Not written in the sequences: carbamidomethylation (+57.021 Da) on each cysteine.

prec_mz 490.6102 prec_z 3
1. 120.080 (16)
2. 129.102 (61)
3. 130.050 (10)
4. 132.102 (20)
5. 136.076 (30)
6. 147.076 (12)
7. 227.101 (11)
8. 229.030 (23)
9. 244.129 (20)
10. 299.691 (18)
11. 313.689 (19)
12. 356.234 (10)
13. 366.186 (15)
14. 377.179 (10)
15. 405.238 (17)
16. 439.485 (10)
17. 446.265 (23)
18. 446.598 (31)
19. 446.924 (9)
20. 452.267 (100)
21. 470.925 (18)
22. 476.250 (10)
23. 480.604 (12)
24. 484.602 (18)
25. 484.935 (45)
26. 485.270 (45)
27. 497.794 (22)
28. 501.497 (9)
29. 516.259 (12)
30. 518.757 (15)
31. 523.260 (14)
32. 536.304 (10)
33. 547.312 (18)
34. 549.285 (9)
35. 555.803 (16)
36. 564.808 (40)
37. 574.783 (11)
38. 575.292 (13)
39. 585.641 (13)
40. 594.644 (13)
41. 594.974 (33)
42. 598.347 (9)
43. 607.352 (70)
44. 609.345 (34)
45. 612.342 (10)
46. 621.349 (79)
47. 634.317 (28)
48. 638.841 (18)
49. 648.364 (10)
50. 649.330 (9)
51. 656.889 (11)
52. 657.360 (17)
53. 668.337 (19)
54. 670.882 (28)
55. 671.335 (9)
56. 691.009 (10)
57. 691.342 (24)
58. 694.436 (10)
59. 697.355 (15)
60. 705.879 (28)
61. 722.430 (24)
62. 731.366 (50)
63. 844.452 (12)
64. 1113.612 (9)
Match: RLARELPSAVSRD (99%)
Mods: none | Monoisotopic mass: 1468.8110 Da | Mass error: -1.5 ppm | Matched intensity: 26% | Organism: Homo sapiens | Neutral mass: 1468.809 Da | Order not shown by the fragments: L2-E5, S8-A9, S11-D13
Explained peaks:
1. 120.080 (16) (none)
2. 129.102 (61) (none)
3. 130.050 (10) (none)
4. 132.102 (20) (none)
5. 136.076 (30) (none)
6. 147.076 (12) (none)
7. 227.101 (11) (none)
8. 229.030 (23) (none)
9. 244.129 (20) (none)
10. 299.691 (18) (none)
11. 313.689 (19) (b5++)
12. 356.234 (10) (none)
13. 366.186 (15) (y7++)
14. 377.179 (10) (y3+)
15. 405.238 (17) (none)
16. 439.485 (10) (none)
17. 446.265 (23) (none)
18. 446.598 (31) (none)
19. 446.924 (9) (none)
20. 452.267 (100) (none)
21. 470.925 (18) (none)
22. 476.250 (10) (y4+)
23. 480.604 (12) (none)
24. 484.602 (18) (precursor-H2O+++)
25. 484.935 (45) (precursor-NH3+++)
26. 485.270 (45) (precursor-NH3+++ 13C)
27. 497.794 (22) (b9++)
28. 501.497 (9) (none)
29. 516.259 (12) (none)
30. 518.757 (15) (none)
31. 523.260 (14) (none)
32. 536.304 (10) (none)
33. 547.312 (18) (none)
34. 549.285 (9) (none)
35. 555.803 (16) (none)
36. 564.808 (40) (none)
37. 574.783 (11) (none)
38. 575.292 (13) (none)
39. 585.641 (13) (none)
40. 594.644 (13) (none)
41. 594.974 (33) (none)
42. 598.347 (9) (none)
43. 607.352 (70) (none)
44. 609.345 (34) (b5-NH3+)
45. 612.342 (10) (none)
46. 621.349 (79) (none)
47. 634.317 (28) (y6+)
48. 638.841 (18) (none)
49. 648.364 (10) (y12-H2O++)
50. 649.330 (9) (none)
51. 656.889 (11) (none)
52. 657.360 (17) (y12++)
53. 668.337 (19) (none)
54. 670.882 (28) (none)
55. 671.335 (9) (none)
56. 691.009 (10) (none)
57. 691.342 (24) (none)
58. 694.436 (10) (none)
59. 697.355 (15) (none)
60. 705.879 (28) (none)
61. 722.430 (24) (b6-NH3+)
62. 731.366 (50) (y7+)
63. 844.452 (12) (y8+)
64. 1113.612 (9) (none)

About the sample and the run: Species of origin: Homo sapiens. Conditions of this sample: material: frontal cortex; clinical group: Alzheimer's disease. The enzyme used for digestion was Lys-N. Fragment spectra were generated by HCD and measured on Orbitrap Eclipse.